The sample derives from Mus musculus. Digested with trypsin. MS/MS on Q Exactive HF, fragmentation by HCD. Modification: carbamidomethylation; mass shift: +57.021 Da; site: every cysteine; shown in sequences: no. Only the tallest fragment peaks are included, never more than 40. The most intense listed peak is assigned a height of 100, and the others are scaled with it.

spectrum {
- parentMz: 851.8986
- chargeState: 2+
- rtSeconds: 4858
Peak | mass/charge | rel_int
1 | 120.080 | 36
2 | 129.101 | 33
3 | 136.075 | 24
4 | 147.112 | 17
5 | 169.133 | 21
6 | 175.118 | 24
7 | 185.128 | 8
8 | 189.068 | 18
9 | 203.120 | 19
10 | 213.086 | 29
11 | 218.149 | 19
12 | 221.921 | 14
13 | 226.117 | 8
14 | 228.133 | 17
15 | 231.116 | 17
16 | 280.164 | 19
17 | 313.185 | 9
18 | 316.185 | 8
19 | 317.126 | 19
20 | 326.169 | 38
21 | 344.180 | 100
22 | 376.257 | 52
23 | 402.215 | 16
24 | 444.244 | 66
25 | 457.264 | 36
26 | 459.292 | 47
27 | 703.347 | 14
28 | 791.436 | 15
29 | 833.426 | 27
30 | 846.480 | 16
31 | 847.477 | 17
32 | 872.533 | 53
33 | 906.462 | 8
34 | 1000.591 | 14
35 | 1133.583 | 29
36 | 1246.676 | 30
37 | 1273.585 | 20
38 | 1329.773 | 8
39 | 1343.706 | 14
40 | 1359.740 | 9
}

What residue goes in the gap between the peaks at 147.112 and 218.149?
Here the gap is 71.037, a match for alanine (A) with its residue mass of 71.037.

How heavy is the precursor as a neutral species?
Subtract 1.00728 from the m/z and multiply the result by 2: 1701.783 Da.

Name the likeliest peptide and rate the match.
GMAGIYYMLMQPEAK
Reliability: 0.99

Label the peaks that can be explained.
[(129.10, "y1-H2O+"), (136.08, "imm(Y)"), (147.11, "y1+"), (189.07, "b2+"), (218.15, "y2+"), (317.13, "b4+"), (444.24, "y4+"), (703.35, "y6+"), (1273.59, "y10+")]

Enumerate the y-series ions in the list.
y1, y2, y4, y6 and y10.

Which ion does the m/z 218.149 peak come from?
Assignment for m/z 218.149: y2+, i.e. the last 2 residues (AK), charge 1+.

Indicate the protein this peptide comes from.
LanC-like protein 2 (Lancl2, Q9JJK2), residues 265 to 279.

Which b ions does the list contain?
b2 and b4.